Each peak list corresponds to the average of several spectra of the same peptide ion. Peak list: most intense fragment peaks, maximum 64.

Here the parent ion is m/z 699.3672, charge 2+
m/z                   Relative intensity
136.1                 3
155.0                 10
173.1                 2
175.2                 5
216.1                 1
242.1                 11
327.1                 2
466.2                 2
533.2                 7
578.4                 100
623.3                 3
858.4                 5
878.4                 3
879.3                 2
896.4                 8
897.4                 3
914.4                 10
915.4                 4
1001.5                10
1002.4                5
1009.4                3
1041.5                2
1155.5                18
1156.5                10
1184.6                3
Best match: LEPGSGPLNGSELK
Estimated confidence: 0.90
PTMs: none
Molecular formula: C60H100N16O22
Calculated mass: 1396.7198 Da
Explained intensity: 81%
Cleavages seen: 5 of 13
Residues the ladder does not order: L1-E2, P3-G4, G6-N9, G10-S11, E12-K14
Annotated peaks: 578.4 y_12 2+, 1155.5 y_12, 242.1 y_2-H2O, 914.4 y_9, 1001.5 y_10, 1156.5 y_12 iso1, 896.4 y_9-H2O, 533.2 y_5, 1002.4 y_10 iso1, 915.4 y_9 iso1, 1009.4 b_11, 1041.5 y_11-NH3, 466.2 b_5-H2O

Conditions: Origin (species): Zea mays. Fragmentation technique: HCD. Fragment masses are of low resolution, good to about 0.5 m/z.